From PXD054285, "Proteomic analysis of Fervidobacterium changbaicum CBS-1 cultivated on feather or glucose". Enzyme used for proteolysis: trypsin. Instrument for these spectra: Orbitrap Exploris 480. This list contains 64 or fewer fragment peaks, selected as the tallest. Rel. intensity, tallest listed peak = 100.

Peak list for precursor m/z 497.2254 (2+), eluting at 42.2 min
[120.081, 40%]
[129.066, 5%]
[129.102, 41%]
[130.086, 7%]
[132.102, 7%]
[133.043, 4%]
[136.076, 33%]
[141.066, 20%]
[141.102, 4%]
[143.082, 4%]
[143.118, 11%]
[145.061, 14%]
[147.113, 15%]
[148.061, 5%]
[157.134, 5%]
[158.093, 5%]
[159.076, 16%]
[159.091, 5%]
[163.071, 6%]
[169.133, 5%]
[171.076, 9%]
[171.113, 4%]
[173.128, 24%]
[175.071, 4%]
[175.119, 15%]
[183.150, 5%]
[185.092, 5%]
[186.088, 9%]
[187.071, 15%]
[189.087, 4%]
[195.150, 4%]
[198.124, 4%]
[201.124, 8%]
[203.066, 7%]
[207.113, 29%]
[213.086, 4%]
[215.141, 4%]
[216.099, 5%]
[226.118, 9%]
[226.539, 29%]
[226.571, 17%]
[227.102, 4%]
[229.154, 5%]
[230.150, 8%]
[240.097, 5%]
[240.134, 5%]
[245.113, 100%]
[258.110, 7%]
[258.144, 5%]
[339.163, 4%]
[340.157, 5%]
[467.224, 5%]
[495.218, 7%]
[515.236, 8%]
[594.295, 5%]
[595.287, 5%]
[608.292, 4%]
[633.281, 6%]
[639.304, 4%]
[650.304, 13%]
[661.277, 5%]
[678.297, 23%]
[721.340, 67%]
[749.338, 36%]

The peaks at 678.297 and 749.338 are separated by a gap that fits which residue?
They sit 71.041 apart, and that matches alanine (A) (residue mass 71.037).

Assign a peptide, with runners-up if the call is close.
1) RDWGYAPE - 0.95

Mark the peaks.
[(148.061, "y1"), (245.113, "y2"), (515.236, "b4"), (678.297, "b5"), (749.338, "b6"), (227.102, "y2-H2O"), (661.277, "b5-NH3"), (650.304, "a5"), (721.340, "a6"), (136.076, "immonium Y"), (159.091, "immonium W")]

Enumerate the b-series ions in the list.
b4, b5 and b6.

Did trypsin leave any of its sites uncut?
The count is 1, after R1.

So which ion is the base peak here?
The peak at m/z 245.113 belongs to y2, i.e. the last 2 residues (PE), charge 1+.

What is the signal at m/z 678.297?
The annotation at m/z 678.297 is b5, which stands for the first 5 residues (RDWGY), charge 1+.